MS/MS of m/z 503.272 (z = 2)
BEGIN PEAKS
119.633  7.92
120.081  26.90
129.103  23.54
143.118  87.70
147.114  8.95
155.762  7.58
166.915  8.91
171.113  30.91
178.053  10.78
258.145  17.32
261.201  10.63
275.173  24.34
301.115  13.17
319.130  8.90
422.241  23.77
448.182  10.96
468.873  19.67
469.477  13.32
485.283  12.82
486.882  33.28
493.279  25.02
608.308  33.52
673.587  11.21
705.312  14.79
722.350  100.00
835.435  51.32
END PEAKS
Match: GLLNDAFQK (very high, 99%)
Mods: none | Elemental formula: C45H72N12O14 | Intensity explained: 75% | Bonds covered: 7 of 8 | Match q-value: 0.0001 | Measured neutral mass: 1004.529 Da | Stretches of unproven order: G1-L2
Annotated peaks:
120.081 F immonium
129.103 y1-18
143.118 a2
147.114 y1
171.113 b2
258.145 y2-17
275.173 y2
301.115 NDA internal
422.241 y3
448.182 NDAF internal
493.279 y4
608.308 y5
722.350 y6
835.435 y7

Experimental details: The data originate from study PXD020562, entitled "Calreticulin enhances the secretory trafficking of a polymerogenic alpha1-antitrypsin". The biological source of the sample is Homo sapiens. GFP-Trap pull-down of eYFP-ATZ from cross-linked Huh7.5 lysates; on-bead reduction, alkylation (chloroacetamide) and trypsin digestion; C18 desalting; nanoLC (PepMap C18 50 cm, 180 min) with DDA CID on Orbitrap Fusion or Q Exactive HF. Recorded for this sample: strain: Huh7.5; material: hepatoma cells; treatment: transfected with eYFP-ATZ; extract: GFP-Trap pull-down of eYFP-ATZ. Digested with trypsin. Acquired with HCD fragmentation.